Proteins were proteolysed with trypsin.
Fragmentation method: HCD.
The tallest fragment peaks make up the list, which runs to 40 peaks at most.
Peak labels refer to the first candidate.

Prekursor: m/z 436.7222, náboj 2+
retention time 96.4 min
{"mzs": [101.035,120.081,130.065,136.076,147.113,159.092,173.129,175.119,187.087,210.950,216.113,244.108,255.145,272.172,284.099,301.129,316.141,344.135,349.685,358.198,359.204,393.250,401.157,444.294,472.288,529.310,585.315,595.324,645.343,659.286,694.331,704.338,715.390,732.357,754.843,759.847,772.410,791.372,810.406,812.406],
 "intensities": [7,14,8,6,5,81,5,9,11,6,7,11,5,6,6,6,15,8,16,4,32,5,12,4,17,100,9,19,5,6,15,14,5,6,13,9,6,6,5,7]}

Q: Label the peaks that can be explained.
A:
mz,ion
101.04,b1
159.09,imm W
175.12,y1
216.11,int(GW-CO)
244.11,int(GW)
255.15,y2-NH3
272.17,y2
301.13,int(GWG)
316.14,a3
344.14,b3
349.69,y6-NH3^2
358.20,y6^2
359.20,y3
401.16,b4
472.29,y4
529.31,y5
715.39,y6
772.41,y7

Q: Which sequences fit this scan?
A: {"(carb)-GGWGISPR": "99%"}